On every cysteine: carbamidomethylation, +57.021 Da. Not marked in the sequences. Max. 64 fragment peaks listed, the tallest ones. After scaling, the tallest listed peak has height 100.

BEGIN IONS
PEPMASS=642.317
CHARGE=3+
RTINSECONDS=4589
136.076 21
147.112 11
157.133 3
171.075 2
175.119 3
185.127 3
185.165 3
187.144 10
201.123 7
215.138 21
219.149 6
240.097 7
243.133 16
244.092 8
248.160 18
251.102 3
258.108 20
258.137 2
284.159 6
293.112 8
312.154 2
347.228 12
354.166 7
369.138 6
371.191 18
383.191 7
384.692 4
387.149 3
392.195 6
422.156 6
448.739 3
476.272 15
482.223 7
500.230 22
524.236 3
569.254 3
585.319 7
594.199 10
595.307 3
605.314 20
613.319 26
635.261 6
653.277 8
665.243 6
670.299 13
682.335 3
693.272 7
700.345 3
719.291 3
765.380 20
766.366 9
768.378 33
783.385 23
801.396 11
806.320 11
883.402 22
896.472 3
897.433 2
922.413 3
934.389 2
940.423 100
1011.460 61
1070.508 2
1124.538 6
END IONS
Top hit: LEQELSTLAGDYEEVTK
How sure: 99%
Theoretical neutral mass: 1923.9313 Da | Share of listed intensity explained: 78% | Bond coverage: 15 of 16 | From protein: Paramyosin (100114679, A0A7M7H8N9) | Residues: 659-675 | Taxon: Nasonia vitripennis | Neutral mass: 1923.929 Da
Peak annotations: 147.11 y1 | 248.16 y2 | 347.23 y3 | 476.27 y4 | 605.31 y5 | 768.38 y6 | 384.69 y6²⁺ | 883.40 y7 | 940.42 y8 | 1011.46 y9 | 1124.54 y10 | 243.13 b2 | 371.19 b3 | 500.23 b4 | 613.32 b5 | 700.35 b6 | 801.40 b7 | 922.41 y8-H2O | 897.43 y16-H2O²⁺ | 354.17 b3-NH3 | 482.22 b4-H2O | 595.31 b5-H2O | 682.34 b6-H2O | 783.39 b7-H2O | 896.47 b8-H2O | 215.14 a2 | 585.32 a5 | 157.13 int LA-CO | 185.13 int LA | 201.12 int LS | 240.10 int EQ-H2O | 244.09 int AGD | 258.11 int EQ | 293.11 int YE | 369.14 int EQE-H2O | 387.15 int EQE | 422.16 int YEE | 136.08 immonium Y

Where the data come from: Material from Nasonia vitripennis was analysed. Proteins were cut into peptides with trypsin. For these measurements the instrument was Q Exactive HF.